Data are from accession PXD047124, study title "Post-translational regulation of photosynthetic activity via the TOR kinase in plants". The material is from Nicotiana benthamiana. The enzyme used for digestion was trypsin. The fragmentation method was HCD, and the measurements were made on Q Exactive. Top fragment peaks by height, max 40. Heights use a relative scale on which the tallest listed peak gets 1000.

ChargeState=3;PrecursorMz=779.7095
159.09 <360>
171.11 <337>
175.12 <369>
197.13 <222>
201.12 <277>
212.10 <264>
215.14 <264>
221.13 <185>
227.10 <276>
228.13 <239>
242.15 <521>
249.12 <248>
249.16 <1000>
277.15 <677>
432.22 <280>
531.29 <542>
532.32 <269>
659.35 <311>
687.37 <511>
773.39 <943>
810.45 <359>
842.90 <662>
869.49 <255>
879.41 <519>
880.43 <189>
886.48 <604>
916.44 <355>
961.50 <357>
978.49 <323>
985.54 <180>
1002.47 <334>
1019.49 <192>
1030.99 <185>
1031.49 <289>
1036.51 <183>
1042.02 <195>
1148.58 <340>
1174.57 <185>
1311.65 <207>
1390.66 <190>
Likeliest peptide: YLASAFPEVADHWYPSDLQK, 90%
Modified residues: none | Elemental formula: C110H153N25O32 | Precursor error: -2.0 ppm | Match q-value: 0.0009 | Observed mass: 2336.107 Da
Peak assignments:
159.09 <360> "W immonium"
171.11 <337> "?"
175.12 <369> "?"
197.13 <222> "?"
201.12 <277> "?"
212.10 <264> "?"
215.14 <264> "?"
221.13 <185> "?"
227.10 <276> "?"
228.13 <239> "?"
242.15 <521> "?"
249.12 <248> "?"
249.16 <1000> "a2"
277.15 <677> "b2"
432.22 <280> "?"
531.29 <542> "?"
532.32 <269> "?"
659.35 <311> "?"
687.37 <511> "y6"
773.39 <943> "?"
810.45 <359> "?"
842.90 <662> "y14(2+)"
869.49 <255> "?"
879.41 <519> "b8"
880.43 <189> "?"
886.48 <604> "?"
916.44 <355> "y15(2+)"
961.50 <357> "?"
978.49 <323> "b9"
985.54 <180> "?"
1002.47 <334> "?"
1019.49 <192> "y8-NH3"
1030.99 <185> "y18(2+)"
1031.49 <289> "y18(2+) 13C"
1036.51 <183> "y8"
1042.02 <195> "?"
1148.58 <340> "?"
1174.57 <185> "?"
1311.65 <207> "?"
1390.66 <190> "?"